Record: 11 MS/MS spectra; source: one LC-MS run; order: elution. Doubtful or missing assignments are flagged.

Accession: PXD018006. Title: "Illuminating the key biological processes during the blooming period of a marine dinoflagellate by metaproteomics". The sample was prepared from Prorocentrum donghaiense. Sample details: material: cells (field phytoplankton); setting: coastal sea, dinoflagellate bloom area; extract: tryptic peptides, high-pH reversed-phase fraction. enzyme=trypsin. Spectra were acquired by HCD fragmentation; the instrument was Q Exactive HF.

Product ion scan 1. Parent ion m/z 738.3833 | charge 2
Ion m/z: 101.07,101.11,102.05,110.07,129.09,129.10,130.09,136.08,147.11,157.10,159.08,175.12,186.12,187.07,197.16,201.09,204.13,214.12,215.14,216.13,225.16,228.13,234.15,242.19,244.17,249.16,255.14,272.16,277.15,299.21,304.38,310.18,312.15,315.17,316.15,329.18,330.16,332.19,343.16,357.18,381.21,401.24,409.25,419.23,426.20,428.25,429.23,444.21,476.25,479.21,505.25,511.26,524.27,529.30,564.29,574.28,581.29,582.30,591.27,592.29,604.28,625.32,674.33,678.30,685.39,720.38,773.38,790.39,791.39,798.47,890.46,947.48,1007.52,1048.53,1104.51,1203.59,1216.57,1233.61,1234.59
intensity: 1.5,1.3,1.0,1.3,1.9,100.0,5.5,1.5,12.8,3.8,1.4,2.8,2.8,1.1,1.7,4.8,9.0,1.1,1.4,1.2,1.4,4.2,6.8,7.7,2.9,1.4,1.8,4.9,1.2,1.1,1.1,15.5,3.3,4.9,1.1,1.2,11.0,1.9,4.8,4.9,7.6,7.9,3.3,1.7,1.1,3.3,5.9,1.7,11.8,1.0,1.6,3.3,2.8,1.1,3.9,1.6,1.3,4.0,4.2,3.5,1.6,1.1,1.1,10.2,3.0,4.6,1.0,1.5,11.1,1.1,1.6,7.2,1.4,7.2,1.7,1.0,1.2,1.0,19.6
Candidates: not identified

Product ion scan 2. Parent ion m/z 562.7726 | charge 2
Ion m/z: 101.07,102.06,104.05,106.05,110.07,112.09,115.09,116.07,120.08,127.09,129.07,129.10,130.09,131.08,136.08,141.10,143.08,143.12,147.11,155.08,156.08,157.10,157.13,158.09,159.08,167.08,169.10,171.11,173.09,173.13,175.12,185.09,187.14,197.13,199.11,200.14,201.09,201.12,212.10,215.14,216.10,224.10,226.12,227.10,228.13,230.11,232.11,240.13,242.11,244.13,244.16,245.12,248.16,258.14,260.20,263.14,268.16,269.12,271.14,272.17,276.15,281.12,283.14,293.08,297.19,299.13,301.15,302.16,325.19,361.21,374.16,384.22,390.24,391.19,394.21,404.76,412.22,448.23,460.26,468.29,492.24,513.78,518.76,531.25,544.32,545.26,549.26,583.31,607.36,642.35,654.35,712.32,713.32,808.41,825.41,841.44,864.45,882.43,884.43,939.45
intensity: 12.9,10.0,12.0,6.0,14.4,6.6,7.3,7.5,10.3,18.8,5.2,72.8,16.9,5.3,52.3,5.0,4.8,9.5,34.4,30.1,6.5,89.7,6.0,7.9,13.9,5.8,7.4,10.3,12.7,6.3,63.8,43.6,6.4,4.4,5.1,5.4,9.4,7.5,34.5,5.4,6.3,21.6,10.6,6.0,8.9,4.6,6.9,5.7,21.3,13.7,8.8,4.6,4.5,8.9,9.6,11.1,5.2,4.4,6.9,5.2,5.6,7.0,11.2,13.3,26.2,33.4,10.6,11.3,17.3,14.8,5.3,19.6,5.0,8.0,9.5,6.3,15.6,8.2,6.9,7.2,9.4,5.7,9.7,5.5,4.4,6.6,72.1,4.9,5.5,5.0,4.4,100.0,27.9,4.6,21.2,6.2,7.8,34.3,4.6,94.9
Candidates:
1. SPGGLYGTSER picked at isotope +1 (prob. 0.99)
Formula: C47H74N14O18
Annotation: immonium E = 102.06, immonium R-NH3 = 112.09, int(PG-CO) = 127.09, int(GT-CO) = 131.08, immonium Y = 136.08, int(GL-CO) = 143.12, int(PG) = 155.08, a2 = 157.10, int(GT) = 159.08, b2-H2O = 167.08, int(GL) = 171.11, y1 = 175.12, b2 = 185.09, int(PGG) = 212.10, b3-H2O = 224.10, int(GGL) = 228.13, b3 = 242.11, a4 = 271.14, b4-H2O = 281.12, b4 = 299.13, int(PGGL) = 325.19, y3-NH3 = 374.16, a5 = 384.22, y3 = 391.19, b5-H2O = 394.21, b5 = 412.22, y4 = 492.24, y10++ = 518.76, y5-H2O = 531.25, y5 = 549.26, y6 = 712.32, y7 = 825.41, y8 = 882.43, y9 = 939.45

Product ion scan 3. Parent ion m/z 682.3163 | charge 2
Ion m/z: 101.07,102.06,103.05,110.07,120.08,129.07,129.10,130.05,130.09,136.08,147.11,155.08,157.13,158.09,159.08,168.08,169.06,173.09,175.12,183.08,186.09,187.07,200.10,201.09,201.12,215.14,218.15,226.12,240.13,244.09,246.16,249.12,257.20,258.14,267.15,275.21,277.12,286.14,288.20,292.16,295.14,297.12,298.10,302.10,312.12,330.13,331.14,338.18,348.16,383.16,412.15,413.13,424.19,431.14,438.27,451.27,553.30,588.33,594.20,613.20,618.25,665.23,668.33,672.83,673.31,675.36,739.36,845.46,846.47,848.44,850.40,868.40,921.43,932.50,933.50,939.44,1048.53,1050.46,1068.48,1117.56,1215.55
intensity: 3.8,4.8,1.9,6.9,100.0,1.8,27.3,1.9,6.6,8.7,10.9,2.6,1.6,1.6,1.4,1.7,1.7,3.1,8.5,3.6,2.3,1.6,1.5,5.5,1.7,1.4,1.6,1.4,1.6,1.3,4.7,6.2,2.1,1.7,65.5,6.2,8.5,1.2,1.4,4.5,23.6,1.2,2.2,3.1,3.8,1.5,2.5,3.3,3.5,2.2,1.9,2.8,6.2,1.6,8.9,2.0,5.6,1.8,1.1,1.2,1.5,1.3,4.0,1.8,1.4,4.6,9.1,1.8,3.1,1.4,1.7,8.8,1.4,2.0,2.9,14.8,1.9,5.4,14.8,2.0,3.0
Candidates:
1. FFEAEADDYKK picked at isotope +1 (prob. 0.99)
Formula: C63H87N13O21
Annotation: immonium E = 102.06, immonium F = 120.08, y1-H2O = 129.10, y1-NH3 = 130.09, immonium Y = 136.08, y1 = 147.11, int(AD-CO) = 159.08, int(EA-CO) = 173.09, int(EA-H2O) = 183.08, int(AD) = 187.07, int(EA) = 201.09, int(FE-CO) = 249.12, y2-H2O = 257.20, a2 = 267.15, y2 = 275.21, int(FE) = 277.12, int(YK) = 292.16, b2 = 295.14, int(ADD) = 302.10, int(EAE-H2O) = 312.12, int(EAE) = 330.13, int(FEA) = 348.16, b3 = 424.19, int(EADD) = 431.14, y3 = 438.27, y4 = 553.30, y5 = 668.33, y6 = 739.36, y7-H2O = 850.40, y7 = 868.40, y8-H2O = 921.43, y8 = 939.44, y9-H2O = 1050.46, y9 = 1068.48, y10 = 1215.55

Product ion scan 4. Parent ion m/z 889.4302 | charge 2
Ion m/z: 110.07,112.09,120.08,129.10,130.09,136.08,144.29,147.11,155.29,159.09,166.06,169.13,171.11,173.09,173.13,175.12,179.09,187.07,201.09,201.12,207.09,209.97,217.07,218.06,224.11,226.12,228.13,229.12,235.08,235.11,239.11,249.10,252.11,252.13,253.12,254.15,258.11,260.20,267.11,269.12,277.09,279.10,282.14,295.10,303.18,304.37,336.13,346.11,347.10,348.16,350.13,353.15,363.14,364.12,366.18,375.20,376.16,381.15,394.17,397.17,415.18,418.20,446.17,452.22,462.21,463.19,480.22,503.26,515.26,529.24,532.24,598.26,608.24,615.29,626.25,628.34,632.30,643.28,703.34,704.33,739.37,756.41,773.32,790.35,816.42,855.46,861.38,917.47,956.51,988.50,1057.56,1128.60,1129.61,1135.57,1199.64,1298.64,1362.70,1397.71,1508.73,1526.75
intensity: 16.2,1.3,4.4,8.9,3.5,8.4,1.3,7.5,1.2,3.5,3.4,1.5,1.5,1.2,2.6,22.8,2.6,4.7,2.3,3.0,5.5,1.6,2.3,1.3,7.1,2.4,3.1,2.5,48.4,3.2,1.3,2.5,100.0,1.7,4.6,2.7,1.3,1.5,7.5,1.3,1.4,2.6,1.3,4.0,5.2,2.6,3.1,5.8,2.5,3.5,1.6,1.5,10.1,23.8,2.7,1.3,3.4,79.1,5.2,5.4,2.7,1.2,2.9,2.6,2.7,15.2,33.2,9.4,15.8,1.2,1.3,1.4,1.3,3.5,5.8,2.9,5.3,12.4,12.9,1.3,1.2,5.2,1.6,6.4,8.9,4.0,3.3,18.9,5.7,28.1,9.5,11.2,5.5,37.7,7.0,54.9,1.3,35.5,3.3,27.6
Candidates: no reliable match

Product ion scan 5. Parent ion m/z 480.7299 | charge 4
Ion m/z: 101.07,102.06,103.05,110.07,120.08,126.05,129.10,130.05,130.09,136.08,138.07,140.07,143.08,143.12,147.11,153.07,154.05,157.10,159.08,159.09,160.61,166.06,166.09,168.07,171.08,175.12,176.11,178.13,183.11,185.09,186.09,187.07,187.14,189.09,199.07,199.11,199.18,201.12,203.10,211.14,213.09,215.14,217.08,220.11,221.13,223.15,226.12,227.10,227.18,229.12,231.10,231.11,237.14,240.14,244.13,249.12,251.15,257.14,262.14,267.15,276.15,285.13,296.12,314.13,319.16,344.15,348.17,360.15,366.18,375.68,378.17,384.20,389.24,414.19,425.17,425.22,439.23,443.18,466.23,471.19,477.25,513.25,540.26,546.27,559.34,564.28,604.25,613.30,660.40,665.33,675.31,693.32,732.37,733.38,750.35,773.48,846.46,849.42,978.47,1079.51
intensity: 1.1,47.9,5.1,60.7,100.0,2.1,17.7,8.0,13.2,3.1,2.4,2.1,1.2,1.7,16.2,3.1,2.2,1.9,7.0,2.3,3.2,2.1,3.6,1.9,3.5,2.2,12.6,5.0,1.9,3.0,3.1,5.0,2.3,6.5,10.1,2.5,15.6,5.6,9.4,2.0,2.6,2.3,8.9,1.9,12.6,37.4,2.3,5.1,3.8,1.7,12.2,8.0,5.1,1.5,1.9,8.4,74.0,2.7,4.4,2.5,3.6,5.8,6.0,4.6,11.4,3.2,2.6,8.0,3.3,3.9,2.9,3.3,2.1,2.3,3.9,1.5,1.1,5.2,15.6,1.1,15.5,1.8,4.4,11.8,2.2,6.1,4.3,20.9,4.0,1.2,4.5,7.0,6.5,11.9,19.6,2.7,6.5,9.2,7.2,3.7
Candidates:
1. HLPESEFTEVHFFGDK picked at isotope +1 (prob. 0.99)
Formula: C89H123N21O27
Annotation: immonium E = 102.06, immonium H = 110.07, immonium F = 120.08, y1-H2O = 129.10, y1-NH3 = 130.09, y1 = 147.11, int(ES-CO) = 189.09, int(ES-H2O) = 199.07, int(PE-CO) = 199.11, int(EV-CO) = 201.12, int(TE-CO) = 203.10, int(LP) = 211.14, int(TE-H2O) = 213.09, int(ES) = 217.08, int(FT-CO) = 221.13, a2 = 223.15, int(PE) = 227.10, int(EV) = 229.12, int(TE) = 231.10, int(FT-H2O) = 231.11, int(VH) = 237.14, y2-H2O = 244.13, int(FT) = 249.12, b2 = 251.15, int(HF-CO) = 257.14, y2 = 262.14, int(HF) = 285.13, int(PES-H2O) = 296.12, int(PES) = 314.13, y3 = 319.16, int(EVH-H2O) = 348.17, int(EFT-H2O) = 360.15, int(EVH) = 366.18, y6++ = 375.68, int(EFT) = 378.17, int(VHF) = 384.20, y7++ = 425.22, int(PESE) = 443.18, y4 = 466.23, b4 = 477.25, int(EVHF) = 513.25, y9++ = 540.26, b5-H2O = 546.27, b5 = 564.28, y5 = 613.30, b6-H2O = 675.31, b6 = 693.32, y6 = 750.35, y7 = 849.42, y8 = 978.47, y9 = 1079.51

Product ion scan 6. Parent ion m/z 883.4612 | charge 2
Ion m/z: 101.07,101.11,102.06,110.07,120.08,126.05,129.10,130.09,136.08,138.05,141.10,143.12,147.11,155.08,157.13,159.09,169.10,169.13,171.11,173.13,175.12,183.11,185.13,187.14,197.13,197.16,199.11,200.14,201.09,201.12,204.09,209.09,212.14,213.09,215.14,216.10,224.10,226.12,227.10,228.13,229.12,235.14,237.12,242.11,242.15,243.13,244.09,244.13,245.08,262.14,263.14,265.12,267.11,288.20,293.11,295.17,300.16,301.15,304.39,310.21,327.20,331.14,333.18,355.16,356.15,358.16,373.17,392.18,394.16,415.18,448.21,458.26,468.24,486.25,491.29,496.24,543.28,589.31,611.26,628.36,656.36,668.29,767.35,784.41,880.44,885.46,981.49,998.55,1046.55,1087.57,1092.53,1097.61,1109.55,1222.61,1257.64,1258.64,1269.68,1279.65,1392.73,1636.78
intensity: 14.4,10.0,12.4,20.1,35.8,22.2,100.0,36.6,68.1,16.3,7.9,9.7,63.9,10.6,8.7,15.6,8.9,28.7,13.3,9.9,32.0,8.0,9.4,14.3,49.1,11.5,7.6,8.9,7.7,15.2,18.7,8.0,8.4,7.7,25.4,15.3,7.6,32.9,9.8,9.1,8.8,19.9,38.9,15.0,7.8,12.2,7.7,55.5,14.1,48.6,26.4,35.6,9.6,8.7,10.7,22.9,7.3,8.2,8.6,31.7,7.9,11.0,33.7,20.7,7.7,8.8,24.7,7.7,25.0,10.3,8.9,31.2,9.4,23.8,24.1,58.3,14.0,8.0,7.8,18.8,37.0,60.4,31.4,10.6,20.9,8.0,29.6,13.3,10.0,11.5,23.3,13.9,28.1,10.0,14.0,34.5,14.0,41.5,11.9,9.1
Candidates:
1. KDEIGIQTLVGDYADK picked at isotope +1 (prob. 0.99)
Formula: C77H125N19O28
Annotation: immonium Q = 101.07, a1 = 101.11, immonium E = 102.06, y1-H2O = 129.10, y1-NH3 = 130.09, immonium Y = 136.08, int(IG-CO) = 143.12, y1 = 147.11, int(IG) = 171.11, int(TL-CO) = 187.14, int(TL-H2O) = 197.13, int(TL) = 215.14, b2-H2O = 226.12, b2-NH3 = 227.10, int(IQ) = 242.15, int(EI) = 243.13, b2 = 244.13, int(DE) = 245.08, y2 = 262.14, int(EIG) = 300.16, y3 = 333.18, b3-H2O = 355.16, b3-NH3 = 356.15, int(DEI) = 358.16, b3 = 373.17, int(DEIG) = 415.18, a4 = 458.26, b4-H2O = 468.24, b4 = 486.25, y4 = 496.24, b5 = 543.28, y5 = 611.26, a6 = 628.36, b6 = 656.36, y6 = 668.29, y7 = 767.35, b7 = 784.41, y8 = 880.44, b8 = 885.46, y9 = 981.49, b9 = 998.55, y10-NH3 = 1092.53, b10 = 1097.61, y10 = 1109.55, y11 = 1222.61, b12 = 1269.68, y12 = 1279.65, y13 = 1392.73

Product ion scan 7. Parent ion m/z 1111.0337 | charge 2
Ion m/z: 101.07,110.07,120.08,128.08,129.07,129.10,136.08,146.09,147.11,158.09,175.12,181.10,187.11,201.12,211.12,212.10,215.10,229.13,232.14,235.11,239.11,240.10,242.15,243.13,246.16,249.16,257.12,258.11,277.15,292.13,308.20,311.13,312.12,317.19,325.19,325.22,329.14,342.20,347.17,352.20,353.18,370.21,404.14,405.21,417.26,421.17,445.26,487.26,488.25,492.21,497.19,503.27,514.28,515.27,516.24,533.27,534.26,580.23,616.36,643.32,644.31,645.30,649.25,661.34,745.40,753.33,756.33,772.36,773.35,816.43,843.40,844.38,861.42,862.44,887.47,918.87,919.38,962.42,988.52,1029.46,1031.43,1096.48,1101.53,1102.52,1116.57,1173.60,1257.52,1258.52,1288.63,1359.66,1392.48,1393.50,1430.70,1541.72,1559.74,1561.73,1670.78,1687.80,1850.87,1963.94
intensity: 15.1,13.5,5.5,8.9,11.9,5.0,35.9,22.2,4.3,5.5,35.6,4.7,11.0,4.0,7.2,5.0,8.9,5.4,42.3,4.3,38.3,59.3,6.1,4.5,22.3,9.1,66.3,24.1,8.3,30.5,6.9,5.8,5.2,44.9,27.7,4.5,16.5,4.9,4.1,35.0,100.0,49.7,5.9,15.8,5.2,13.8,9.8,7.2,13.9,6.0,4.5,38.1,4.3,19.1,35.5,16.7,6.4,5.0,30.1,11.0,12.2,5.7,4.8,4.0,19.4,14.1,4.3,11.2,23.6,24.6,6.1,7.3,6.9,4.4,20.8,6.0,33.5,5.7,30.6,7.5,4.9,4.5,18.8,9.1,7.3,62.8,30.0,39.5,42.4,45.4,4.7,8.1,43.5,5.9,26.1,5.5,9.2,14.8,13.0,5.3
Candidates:
1. QQLYQEAADGQTAAELWAAR picked at isotope +1 (prob. 0.99)
Formula: C96H146N28O33
Annotation: a1 = 101.07, immonium Y = 136.08, y1-NH3 = 158.09, y1 = 175.12, a2 = 229.13, b2-H2O = 239.11, b2-NH3 = 240.10, int(QL) = 242.15, int(EL) = 243.13, y2 = 246.16, int(LY-CO) = 249.16, b2 = 257.12, int(LY) = 277.15, int(YQ) = 292.13, int(QEA-H2O) = 311.13, y3 = 317.19, int(QEA) = 329.14, b3-H2O = 352.20, b3-NH3 = 353.18, b3 = 370.21, int(QLY) = 405.21, int(YQE) = 421.17, int(YQEA) = 492.21, y4 = 503.27, b4-H2O = 515.27, b4-NH3 = 516.24, b4 = 533.27, y5 = 616.36, b5-H2O = 643.32, b5-NH3 = 644.31, y6 = 745.40, b6-H2O = 772.36, b6-NH3 = 773.35, y7 = 816.43, b7-H2O = 843.40, b7-NH3 = 844.38, y8 = 887.47, y9 = 988.52, b9-H2O = 1029.46, p-H2O++ = 1101.53, y10 = 1116.57, y11 = 1173.60, y12 = 1288.63, y13 = 1359.66, y14 = 1430.70, y15-H2O = 1541.72, y15 = 1559.74, y16-NH3 = 1670.78, y16 = 1687.80, y17 = 1850.87, y18 = 1963.94

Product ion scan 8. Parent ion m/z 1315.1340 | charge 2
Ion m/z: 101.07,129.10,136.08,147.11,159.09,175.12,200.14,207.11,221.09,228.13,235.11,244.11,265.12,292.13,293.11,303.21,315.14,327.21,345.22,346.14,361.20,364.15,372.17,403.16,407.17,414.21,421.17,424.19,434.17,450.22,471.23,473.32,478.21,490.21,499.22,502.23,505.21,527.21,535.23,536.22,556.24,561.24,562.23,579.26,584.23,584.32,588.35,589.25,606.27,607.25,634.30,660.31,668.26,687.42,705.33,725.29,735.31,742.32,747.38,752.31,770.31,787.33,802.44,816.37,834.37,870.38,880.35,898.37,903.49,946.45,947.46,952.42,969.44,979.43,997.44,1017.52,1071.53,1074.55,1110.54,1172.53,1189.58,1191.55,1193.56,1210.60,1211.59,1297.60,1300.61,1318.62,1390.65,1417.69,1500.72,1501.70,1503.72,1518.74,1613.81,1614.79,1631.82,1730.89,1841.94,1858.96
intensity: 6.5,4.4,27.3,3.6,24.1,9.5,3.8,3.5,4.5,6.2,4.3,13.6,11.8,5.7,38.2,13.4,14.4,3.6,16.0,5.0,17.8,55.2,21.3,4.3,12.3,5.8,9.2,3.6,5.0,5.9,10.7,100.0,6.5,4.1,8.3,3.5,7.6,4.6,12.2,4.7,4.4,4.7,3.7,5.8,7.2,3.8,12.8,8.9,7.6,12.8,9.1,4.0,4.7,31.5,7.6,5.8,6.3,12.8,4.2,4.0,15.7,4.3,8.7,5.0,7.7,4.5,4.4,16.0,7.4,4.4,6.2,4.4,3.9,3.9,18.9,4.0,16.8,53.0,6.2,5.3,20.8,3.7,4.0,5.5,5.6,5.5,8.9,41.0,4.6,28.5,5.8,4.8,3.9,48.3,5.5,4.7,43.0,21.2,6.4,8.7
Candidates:
1. YEAYGWQVLTVEDGNTDVDGIRK picked at isotope +1 (prob. 0.99)
Formula: C116H174N30O40
Annotation: immonium Q = 101.07, y1-H2O = 129.10, immonium Y = 136.08, y1 = 147.11, immonium W = 159.09, int(QV-CO) = 200.14, int(AY-CO) = 207.11, int(YG) = 221.09, int(QV) = 228.13, int(AY) = 235.11, int(GW) = 244.11, a2 = 265.12, int(AYG) = 292.13, b2 = 293.11, y2 = 303.21, int(WQ) = 315.14, int(GIR) = 327.21, b3-H2O = 346.14, b3 = 364.15, int(GWQ) = 372.17, int(YGW) = 407.17, int(WQV) = 414.21, int(EAYG) = 421.17, int(GWQV) = 471.23, y4 = 473.32, int(AYGW) = 478.21, a4 = 499.22, b4 = 527.21, int(YGWQ) = 535.23, a5 = 556.24, b5 = 584.23, y5 = 588.35, y6 = 687.42, a6 = 742.32, b6-H2O = 752.31, b6 = 770.31, y7 = 802.44, a7 = 870.38, b7 = 898.37, y8 = 903.49, a8 = 969.44, b8-H2O = 979.43, b8 = 997.44, y9 = 1017.52, y10 = 1074.55, y11 = 1189.58, b10-H2O = 1193.56, y12-H2O = 1300.61, y12 = 1318.62, y13 = 1417.69, y14-H2O = 1500.72, y14-NH3 = 1501.70, y14 = 1518.74, y15-H2O = 1613.81, y15-NH3 = 1614.79, y15 = 1631.82, y16 = 1730.89, y17-NH3 = 1841.94, y17 = 1858.96

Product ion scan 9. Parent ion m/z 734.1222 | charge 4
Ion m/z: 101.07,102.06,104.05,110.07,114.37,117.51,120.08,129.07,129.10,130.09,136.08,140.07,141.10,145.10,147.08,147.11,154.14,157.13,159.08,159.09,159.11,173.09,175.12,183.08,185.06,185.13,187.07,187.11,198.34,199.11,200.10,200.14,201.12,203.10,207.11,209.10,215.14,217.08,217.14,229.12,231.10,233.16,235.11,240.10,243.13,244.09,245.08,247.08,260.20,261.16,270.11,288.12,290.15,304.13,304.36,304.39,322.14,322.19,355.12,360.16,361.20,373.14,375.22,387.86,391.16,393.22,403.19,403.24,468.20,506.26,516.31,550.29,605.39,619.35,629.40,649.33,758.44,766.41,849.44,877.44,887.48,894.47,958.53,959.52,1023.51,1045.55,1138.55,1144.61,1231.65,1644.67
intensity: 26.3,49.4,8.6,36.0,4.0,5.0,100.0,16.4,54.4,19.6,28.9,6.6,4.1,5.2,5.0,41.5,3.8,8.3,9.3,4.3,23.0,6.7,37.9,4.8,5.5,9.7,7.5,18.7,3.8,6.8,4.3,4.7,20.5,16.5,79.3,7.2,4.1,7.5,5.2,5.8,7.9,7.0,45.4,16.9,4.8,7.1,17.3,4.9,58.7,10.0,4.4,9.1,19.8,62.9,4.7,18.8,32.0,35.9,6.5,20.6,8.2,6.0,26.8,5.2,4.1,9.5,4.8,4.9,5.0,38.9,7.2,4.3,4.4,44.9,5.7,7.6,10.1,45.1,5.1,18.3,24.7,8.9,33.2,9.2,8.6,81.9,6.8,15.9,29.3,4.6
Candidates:
1. LAHAKEDIEDTKASLTADEQFLMDLK picked at isotope +1 (prob. 0.99)
Formula: C127H206N32O45S
Annotation: immonium Q = 101.07, immonium E = 102.06, immonium M = 104.05, immonium H = 110.07, immonium F = 120.08, y1-H2O = 129.10, y1-NH3 = 130.09, y1 = 147.11, a2 = 157.13, b2 = 185.13, y2 = 260.20, b5++ = 261.16, int(TAD-H2O) = 270.11, int(TAD) = 288.12, b3 = 322.19, int(LMD) = 360.16, y3 = 375.22, b4 = 393.22, y4 = 506.26, y5 = 619.35, y6 = 766.41, y7-NH3 = 877.44, y7 = 894.47, y8 = 1023.51, y9 = 1138.55

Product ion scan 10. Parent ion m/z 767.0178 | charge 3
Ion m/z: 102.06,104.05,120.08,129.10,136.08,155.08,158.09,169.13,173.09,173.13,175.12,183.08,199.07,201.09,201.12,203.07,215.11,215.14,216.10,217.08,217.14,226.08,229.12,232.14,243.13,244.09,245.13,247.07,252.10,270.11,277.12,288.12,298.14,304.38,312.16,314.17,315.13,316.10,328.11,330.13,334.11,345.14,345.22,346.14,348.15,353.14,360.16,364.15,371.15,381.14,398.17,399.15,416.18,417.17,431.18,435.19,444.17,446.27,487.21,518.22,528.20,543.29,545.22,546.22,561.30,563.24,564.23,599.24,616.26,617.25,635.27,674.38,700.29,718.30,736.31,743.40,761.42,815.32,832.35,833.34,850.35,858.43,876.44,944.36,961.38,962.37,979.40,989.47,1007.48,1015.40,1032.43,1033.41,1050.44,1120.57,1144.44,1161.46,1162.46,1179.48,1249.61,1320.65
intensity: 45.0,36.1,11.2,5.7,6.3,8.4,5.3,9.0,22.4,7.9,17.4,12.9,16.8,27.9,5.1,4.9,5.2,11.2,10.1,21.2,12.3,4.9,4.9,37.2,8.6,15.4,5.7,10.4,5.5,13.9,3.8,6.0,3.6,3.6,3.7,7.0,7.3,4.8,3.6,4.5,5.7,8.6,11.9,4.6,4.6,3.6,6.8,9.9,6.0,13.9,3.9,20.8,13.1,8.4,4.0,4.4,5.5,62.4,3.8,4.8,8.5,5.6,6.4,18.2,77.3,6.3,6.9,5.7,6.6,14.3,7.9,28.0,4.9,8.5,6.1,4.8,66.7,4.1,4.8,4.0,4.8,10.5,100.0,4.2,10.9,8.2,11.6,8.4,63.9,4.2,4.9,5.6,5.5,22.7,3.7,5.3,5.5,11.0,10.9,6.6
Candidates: none found

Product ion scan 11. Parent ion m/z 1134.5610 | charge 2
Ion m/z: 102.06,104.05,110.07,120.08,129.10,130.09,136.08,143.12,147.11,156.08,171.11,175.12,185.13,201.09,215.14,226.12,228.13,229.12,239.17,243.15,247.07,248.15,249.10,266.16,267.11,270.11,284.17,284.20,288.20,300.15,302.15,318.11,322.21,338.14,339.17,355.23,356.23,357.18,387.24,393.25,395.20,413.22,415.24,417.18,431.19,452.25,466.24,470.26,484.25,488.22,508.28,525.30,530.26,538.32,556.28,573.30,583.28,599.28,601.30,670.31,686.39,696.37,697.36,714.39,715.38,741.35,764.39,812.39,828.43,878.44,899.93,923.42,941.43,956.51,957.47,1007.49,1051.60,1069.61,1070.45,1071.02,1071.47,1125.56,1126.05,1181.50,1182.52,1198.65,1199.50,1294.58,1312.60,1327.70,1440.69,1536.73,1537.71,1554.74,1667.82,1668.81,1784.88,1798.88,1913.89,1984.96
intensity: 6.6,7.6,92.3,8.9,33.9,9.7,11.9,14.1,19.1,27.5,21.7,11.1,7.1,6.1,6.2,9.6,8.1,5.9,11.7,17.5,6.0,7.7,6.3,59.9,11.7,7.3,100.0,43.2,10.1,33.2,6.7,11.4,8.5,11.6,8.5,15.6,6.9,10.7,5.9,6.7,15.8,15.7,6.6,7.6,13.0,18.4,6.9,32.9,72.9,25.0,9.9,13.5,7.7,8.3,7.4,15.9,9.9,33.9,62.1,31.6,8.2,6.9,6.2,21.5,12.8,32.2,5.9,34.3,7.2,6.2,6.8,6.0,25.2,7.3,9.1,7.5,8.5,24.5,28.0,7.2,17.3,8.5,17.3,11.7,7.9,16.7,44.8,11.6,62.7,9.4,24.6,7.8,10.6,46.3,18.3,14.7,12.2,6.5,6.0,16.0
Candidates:
1. (carb)-ALIADMIDKLEAEAAADAEHK (prob. 0.55)
2. ALIADMIDK(carb)LEAEAAADAEHK (prob. 0.05)
Annotation for the first candidate: immonium E = 102.06, immonium M = 104.05, immonium H = 110.07, y1-H2O = 129.10, y1-NH3 = 130.09, y1 = 147.11, b2 = 228.13, y2-H2O = 266.16, y2 = 284.17, int(IAD) = 300.15, int(ADM) = 318.11, int(AEH) = 338.14, y3-H2O = 395.20, y3 = 413.22, int(IADM) = 431.19, y4-H2O = 466.24, y4 = 484.25, y5 = 599.28, y6 = 670.31, y7 = 741.35, b14++ = 764.39, y8 = 812.39, y9-H2O = 923.42, y9 = 941.43, p-H2O++ = 1125.56, p-NH3++ = 1126.05, b12 = 1327.70, b17 = 1784.88, b19 = 1984.96